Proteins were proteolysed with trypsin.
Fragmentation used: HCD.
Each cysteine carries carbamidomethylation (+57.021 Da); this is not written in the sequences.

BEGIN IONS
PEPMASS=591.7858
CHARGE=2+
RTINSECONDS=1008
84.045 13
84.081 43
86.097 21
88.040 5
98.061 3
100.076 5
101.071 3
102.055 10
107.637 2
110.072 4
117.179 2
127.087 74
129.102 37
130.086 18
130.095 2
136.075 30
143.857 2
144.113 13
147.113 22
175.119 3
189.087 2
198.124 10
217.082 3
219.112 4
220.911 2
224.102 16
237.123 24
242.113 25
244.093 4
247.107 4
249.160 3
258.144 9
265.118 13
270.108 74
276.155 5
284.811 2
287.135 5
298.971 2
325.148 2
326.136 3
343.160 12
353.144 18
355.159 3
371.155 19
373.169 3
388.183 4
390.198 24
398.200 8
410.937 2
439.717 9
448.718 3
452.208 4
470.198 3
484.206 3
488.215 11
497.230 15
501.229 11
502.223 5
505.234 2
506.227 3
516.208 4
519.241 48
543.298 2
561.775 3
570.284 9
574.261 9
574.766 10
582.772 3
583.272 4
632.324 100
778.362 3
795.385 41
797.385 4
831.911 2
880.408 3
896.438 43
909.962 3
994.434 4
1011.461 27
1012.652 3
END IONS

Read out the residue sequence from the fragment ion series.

The precursor sits at m/z 591.7858 with charge 2+, so the neutral mass is 1181.557 Da.

In the y series, reading runs from the C-terminus and begins at water plus a proton (19.018):
y1 147.113: +128.095 = K
y2 276.155: +129.042 = E
y3 390.198: +114.043 = N
y4 519.241: +129.043 = E
y5 632.324: +113.083 = L/I
y6 795.385: +163.061 = Y
y7 896.438: +101.053 = T
y8 1011.461: +115.023 = D
Last y ion to MH+: 171.10 = K with the terminal +43.01

b ladder from the N-terminus, baseline proton = 1.007:
b(n) 287.135: +286.128 = unidentified residues
b(n) 388.183: +101.048 = T

The matching peptide is (+43.01)-KDTYIENEK; 1181.556 Da is its calculated mass. The steps do not tell L from I, so the letters chosen there are not shown by the ladders.

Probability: 0.99
Ion assignments:
Imm-E-H2O: 84.045
Imm-K-NH3: 84.081
Imm-L/I: 86.097
Imm-D: 88.040
Imm-E: 102.055
y1-H2O: 129.102
y1-NH3: 130.086
Imm-Y: 136.075
a1: 144.113
y1: 147.113
internal DT-CO: 189.087
internal DT: 217.082
internal TY-CO: 237.123
internal EN: 244.093
internal TY-H2O: 247.107
y2-H2O: 258.144
internal TY: 265.118
b2-NH3: 270.108
y2: 276.155
b2: 287.135
b3-NH3: 371.155
y3-NH3: 373.169
b3: 388.183
y3: 390.198
y6++: 398.200
y7-H2O++: 439.717
y7++: 448.718
y8-H2O++: 497.230
y4-H2O: 501.229
y4: 519.241
precursor-NH3++: 583.272
y5: 632.324
y6-NH3: 778.362
y6: 795.385
y7: 896.438
y8-NH3: 994.434
y8: 1011.461